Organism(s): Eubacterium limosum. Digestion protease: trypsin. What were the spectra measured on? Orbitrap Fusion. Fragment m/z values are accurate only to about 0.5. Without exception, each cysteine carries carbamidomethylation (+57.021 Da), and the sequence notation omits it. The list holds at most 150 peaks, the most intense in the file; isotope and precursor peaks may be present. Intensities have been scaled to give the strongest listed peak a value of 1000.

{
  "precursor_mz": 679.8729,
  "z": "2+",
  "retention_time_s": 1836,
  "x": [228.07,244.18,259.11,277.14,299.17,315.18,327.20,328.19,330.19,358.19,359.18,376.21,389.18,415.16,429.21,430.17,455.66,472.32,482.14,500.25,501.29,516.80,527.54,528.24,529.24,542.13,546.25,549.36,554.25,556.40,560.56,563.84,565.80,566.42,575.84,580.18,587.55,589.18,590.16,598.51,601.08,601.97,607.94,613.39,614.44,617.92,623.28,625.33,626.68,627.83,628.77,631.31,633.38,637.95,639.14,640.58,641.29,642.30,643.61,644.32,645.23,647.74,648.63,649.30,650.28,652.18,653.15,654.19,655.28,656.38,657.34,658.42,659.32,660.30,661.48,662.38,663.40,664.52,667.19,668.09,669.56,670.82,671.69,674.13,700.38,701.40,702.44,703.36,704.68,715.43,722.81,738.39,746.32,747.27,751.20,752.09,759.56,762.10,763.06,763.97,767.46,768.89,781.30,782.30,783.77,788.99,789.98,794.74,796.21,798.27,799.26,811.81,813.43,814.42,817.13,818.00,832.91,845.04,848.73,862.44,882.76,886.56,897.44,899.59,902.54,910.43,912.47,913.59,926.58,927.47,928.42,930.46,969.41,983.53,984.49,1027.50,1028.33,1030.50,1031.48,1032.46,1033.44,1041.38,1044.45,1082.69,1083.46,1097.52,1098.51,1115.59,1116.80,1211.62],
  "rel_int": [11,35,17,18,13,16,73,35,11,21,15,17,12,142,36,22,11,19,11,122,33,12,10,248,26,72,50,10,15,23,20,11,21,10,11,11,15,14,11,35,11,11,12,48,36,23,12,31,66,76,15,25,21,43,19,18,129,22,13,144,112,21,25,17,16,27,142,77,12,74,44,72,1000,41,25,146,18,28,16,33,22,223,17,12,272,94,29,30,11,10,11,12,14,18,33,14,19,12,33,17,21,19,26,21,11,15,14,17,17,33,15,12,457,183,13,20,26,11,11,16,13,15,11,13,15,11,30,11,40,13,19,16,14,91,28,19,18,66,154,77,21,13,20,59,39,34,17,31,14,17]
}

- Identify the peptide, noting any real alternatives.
  EM[Oxidation]VGILSAINAPK, probability 0.99

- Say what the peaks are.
  244.18 (y2); 429.21 (y4); 613.39 (y6); 700.38 (y7); 813.43 (y8); 926.58 (y9); 983.53 (y10); 1082.69 (y11); 546.25 (b5); 659.32 (b6); 1115.59 (b11); 358.19 (b3-H2O); 415.16 (b4-H2O); 528.24 (b5-H2O); 641.29 (b6-H2O); 912.47 (b9-H2O); 1097.52 (b11-H2O); 631.31 (a6); 670.82 (parent-H2O^2); 529.24 (b5-H2O M+1); 642.30 (b6-H2O M+1); 660.30 (b6 M+1); 701.40 (y7 M+1); 814.42 (y8 M+1); 913.59 (b9-H2O M+1); 927.47 (y9 M+1); 984.49 (y10 M+1)

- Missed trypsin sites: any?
  No site was missed.

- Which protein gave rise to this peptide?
  Large ribosomal subunit protein uL4 (rplD, A0AAC9W202), residues 138 to 150.